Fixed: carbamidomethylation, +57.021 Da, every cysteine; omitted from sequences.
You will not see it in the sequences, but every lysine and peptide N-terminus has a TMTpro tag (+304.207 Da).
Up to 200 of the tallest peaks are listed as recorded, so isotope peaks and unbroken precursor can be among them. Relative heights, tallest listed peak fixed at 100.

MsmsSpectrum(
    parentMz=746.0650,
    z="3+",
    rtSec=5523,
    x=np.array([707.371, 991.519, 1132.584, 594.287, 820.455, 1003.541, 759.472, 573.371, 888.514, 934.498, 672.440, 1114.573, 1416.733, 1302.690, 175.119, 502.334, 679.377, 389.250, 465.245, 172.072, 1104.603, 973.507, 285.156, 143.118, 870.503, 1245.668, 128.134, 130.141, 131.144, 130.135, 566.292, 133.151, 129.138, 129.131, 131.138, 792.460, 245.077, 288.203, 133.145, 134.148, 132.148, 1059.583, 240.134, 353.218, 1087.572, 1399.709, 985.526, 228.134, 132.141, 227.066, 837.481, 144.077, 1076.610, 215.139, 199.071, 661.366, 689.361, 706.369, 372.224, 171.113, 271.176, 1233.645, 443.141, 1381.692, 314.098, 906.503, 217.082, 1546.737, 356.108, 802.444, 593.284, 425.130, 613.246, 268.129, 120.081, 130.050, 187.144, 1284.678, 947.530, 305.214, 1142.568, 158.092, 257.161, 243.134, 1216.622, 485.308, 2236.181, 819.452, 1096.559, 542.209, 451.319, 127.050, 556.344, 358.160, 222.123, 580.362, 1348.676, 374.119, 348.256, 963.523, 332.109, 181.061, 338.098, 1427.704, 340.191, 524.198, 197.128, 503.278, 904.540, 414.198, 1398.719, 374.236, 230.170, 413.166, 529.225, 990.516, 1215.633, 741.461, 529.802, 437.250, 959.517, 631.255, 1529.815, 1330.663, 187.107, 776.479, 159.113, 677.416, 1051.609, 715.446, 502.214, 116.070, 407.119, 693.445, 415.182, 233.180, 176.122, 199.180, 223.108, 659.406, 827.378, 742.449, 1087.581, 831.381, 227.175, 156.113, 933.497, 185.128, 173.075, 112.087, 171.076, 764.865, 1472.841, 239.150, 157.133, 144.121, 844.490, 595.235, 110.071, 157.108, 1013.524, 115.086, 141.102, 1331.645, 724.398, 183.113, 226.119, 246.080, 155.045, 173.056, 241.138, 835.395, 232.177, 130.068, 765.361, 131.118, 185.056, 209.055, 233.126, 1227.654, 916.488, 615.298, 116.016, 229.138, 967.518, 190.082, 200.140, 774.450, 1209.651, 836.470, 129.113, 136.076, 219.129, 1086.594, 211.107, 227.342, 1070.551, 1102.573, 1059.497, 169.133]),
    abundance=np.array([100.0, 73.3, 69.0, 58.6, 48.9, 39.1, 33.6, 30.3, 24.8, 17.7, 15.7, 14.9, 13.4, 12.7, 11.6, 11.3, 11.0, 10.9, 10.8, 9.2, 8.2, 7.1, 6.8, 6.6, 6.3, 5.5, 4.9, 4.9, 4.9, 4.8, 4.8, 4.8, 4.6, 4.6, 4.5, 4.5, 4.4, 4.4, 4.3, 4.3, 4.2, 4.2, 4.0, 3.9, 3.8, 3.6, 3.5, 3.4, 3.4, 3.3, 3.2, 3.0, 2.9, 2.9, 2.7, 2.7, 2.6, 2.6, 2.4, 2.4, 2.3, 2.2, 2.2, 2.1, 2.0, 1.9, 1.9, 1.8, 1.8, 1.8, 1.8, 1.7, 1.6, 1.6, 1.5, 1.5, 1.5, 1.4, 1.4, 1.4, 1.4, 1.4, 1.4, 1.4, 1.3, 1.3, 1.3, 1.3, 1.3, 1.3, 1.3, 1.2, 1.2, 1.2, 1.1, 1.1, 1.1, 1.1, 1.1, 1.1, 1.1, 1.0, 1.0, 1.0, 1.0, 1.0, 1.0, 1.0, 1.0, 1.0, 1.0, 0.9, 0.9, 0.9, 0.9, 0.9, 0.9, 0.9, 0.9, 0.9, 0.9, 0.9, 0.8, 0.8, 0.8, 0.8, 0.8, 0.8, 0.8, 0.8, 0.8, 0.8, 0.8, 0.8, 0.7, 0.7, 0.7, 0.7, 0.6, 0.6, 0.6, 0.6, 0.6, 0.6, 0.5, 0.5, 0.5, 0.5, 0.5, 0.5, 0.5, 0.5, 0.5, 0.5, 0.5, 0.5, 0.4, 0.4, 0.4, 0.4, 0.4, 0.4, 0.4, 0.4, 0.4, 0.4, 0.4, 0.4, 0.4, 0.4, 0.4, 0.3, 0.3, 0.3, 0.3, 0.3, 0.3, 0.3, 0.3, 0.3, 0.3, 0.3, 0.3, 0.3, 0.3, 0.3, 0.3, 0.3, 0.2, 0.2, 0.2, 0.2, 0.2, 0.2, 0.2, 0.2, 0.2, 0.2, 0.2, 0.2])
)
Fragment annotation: 175.119 -> y1; 288.203 -> y2; 389.250 -> y3; 502.334 -> y4; 573.371 -> y5; 672.440 -> y6; 759.472 -> y7; 888.514 -> y8; 1003.541 -> y9; 1132.584 -> y10; 1245.668 -> y11; 1302.690 -> y12; 1416.733 -> y13; 1529.815 -> y14; 465.245 -> b1; 594.287 -> b2; 707.371 -> b3; 820.455 -> b4; 934.498 -> b5; 991.519 -> b6; 1104.603 -> b7; 1233.645 -> b8; 1348.676 -> b9; 157.108 -> y1-H2O; 158.092 -> y1-NH3; 271.176 -> y2-NH3; 372.224 -> y3-NH3; 485.308 -> y4-NH3; 556.344 -> y5-NH3; 741.461 -> y7-H2O; 742.449 -> y7-NH3; 870.503 -> y8-H2O; 985.526 -> y9-H2O; 1114.573 -> y10-H2O; 1227.654 -> y11-H2O; 1284.678 -> y12-H2O; 1398.719 -> y13-H2O; 1399.709 -> y13-NH3; 689.361 -> b3-H2O; 802.444 -> b4-H2O; 916.488 -> b5-H2O; 973.507 -> b6-H2O; 1086.594 -> b7-H2O; 1087.572 -> b7-NH3; 1215.633 -> b8-H2O; 1216.622 -> b8-NH3; 1330.663 -> b9-H2O; 1331.645 -> b9-NH3; 1546.737 -> b11-H2O; 437.250 -> a1; 566.292 -> a2; 679.377 -> a3; 792.460 -> a4; 906.503 -> a5; 963.523 -> a6; 1076.610 -> a7; 2236.181 -> prec; 143.118 -> int. GI-CO; 144.077 -> int. NG-CO; 157.133 -> int. AL-CO; 159.113 -> int. SV-CO; 171.113 -> int. GI; 172.072 -> int. NG; 185.128 -> int. AL; 187.107 -> int. SV; 187.144 -> int. LT-CO; 197.128 -> int. LT-H2O; 199.071 -> int. ES-H2O; 199.180 -> int. LI-CO; 200.140 -> int. IN-CO; 215.139 -> int. LT; 217.082 -> int. ES; 227.066 -> int. ED-H2O; 227.175 -> int. LI; 228.134 -> int. IN; 243.134 -> int. EL; 245.077 -> int. ED; 285.156 -> int. ING; 314.098 -> int. DES-H2O; 332.109 -> int. DES; 356.108 -> int. EDE-H2O; 358.160 -> int. IED; 374.119 -> int. EDE; 414.198 -> int. NGIE; 415.182 -> int. GIED; 112.087 -> R-NH3 immonium; 129.113 -> R immonium; 305.214 -> tag ion; 128.134 -> reporter; 129.131 -> reporter; 129.138 -> reporter; 130.135 -> reporter; 130.141 -> reporter; 131.138 -> reporter; 131.144 -> reporter; 132.141 -> reporter; 132.148 -> reporter; 133.145 -> reporter; 133.151 -> reporter; 134.148 -> reporter; 144.121 -> int. GI-CO+i; 173.075 -> int. NG+i; 176.122 -> y1+i; 229.138 -> int. IN+i; 246.080 -> int. ED+i
Best match: CELINGIEDESVALTLR [0.99]
Formula: C89[13C]7H163N23[15N]2O33S | Error: -0.4 ppm | Matched intensity: 90% | Cleavages seen: 16 of 16 | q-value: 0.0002 | Taxon: Rattus norvegicus | Neutral mass: 2235.173 Da

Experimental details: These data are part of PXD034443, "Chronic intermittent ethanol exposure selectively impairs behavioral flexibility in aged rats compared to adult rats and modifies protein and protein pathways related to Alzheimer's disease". Sampled organism(s): Rattus norvegicus. Conditions of this sample: material: hippocampus; time: aged (70 weeks old at start); tmt mix: ethanol gavage and water gavage rats; fraction: 17. The digestion used trypsin. The instrument used was Q Exactive HF.